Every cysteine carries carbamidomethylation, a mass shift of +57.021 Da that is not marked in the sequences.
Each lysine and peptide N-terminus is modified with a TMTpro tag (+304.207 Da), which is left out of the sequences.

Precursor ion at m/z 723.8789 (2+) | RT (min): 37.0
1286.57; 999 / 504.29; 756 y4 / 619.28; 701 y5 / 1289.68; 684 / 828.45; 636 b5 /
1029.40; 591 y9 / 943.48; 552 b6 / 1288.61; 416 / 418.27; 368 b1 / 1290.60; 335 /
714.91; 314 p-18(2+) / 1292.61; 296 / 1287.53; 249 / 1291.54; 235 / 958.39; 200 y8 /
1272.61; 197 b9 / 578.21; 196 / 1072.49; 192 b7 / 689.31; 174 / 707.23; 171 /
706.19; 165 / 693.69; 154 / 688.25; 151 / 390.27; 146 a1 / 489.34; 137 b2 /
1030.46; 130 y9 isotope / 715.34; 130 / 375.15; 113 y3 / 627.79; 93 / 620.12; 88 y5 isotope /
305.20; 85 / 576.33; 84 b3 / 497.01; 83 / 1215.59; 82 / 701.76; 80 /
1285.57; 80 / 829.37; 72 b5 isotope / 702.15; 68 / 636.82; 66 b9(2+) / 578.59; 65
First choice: IASHDDETVR, 99%
Mass error: -0.2 ppm
Share of listed intensity explained: 52%
Bonds covered: 7 of 9
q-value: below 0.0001
Protein: histidine kinase (KY5_1430c, A0A291Q4I7)
Residues: 88-97
Taxon: Streptomyces formicae

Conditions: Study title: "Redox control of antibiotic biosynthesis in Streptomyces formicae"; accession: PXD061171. The sample was sourced from Streptomyces formicae. Experimental condition: material: whole-cell biomass; medium: SFM agar; time: 5 days growth. Proteins were digested with trypsin. Spectra from Orbitrap Eclipse, fragmentation method CID. Fragment m/z values are accurate only to about 0.5.